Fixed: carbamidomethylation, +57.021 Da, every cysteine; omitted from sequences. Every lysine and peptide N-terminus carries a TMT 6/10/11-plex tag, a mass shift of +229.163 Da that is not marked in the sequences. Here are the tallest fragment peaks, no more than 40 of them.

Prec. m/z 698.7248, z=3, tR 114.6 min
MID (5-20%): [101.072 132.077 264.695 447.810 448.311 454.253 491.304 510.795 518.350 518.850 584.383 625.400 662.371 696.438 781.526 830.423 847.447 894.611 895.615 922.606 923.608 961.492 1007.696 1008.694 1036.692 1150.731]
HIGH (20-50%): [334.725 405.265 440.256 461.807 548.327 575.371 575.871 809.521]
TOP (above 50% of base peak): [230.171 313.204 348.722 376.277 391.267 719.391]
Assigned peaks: 101.072 [Imm-Q]; 230.171 [whole tag]; 313.204 [b4-H3PO4^2+]; 348.722 [b5-H3PO4^2+]; 376.277 [y1]; 405.265 [b6-H3PO4^2+]; 454.253 [b6^2+]; 461.807 [b7-H3PO4^2+]; 491.304 [y2]; 510.795 [b7^2+]; 518.350 [b8-H3PO4^2+]; 518.850 [b8-H3PO4^2+ isotope]; 548.327 [y3]; 575.371 [b9-H3PO4^2+]; 575.871 [b9-H3PO4^2+ isotope]; 625.400 [b4-H3PO4]; 662.371 [y4]; 696.438 [b5-H3PO4]; 719.391 [y5]; 809.521 [b6-H3PO4]; 830.423 [y6-NH3]; 847.447 [y6]; 922.606 [b7-H3PO4]; 923.608 [b7-H3PO4 isotope]; 961.492 [y7]
Candidates:
- RGIS[+79.9663]ALLLNQGNGDK: 99%
Theoretical neutral mass: 2093.1400 Da
Measured neutral mass: 2093.153 Da
Stretches of unproven order: R1-L6

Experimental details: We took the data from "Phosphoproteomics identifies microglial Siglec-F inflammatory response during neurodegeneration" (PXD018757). organism=Mus musculus. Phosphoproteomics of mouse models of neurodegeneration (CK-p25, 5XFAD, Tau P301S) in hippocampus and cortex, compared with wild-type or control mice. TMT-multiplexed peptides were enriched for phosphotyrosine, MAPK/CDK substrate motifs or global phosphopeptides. Recorded for this sample: method: TMT labelled, phosphopeptide enrichment, LC-MS/MS. The proteins had been digested by trypsin. Ion dissociation was performed by HCD.